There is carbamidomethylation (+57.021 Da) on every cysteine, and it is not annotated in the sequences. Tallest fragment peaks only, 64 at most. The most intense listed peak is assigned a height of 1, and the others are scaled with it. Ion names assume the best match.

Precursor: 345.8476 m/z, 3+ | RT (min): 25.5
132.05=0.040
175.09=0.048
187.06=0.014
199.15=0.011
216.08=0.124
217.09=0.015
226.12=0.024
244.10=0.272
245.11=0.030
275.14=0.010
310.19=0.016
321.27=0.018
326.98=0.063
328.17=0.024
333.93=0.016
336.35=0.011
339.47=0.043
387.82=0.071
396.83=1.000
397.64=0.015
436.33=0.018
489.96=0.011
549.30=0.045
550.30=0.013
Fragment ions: {"216.08": "a2", "226.12": "b2-H2O", "244.10": "b2 or b4(2+)", "339.47": "y6(2+)", "387.82": "y7-H2O(2+)", "396.83": "y7(2+)", "549.30": "y5", "550.30": "y5+i"}
Putative peptide: GWDKPSFAK - 99%
Elemental formula: C49H70N12O13; Monoisotopic mass: 1034.5185 Da; Precursor error: +2.4 ppm; Explained intensity: 81%; Cleavages seen: 3 of 8; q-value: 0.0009; Precursor neutral mass: 1034.521 Da; Cleavage: one end was not made by the enzyme

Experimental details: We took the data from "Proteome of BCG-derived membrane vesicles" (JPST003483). Sample source (organism): Mycobacterium tuberculosis variant bovis BCG. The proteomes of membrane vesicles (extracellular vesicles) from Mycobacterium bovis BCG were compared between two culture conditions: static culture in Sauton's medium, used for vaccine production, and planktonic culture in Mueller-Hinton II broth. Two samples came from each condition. Recorded for this sample: strain: BCG; material: membrane vesicles; extract: SDS-PAGE in-gel tryptic digest. Protease used: trypsin. Spectra from LTQ Orbitrap Velos Pro. Fragment masses are of low resolution, good to about 0.5 m/z.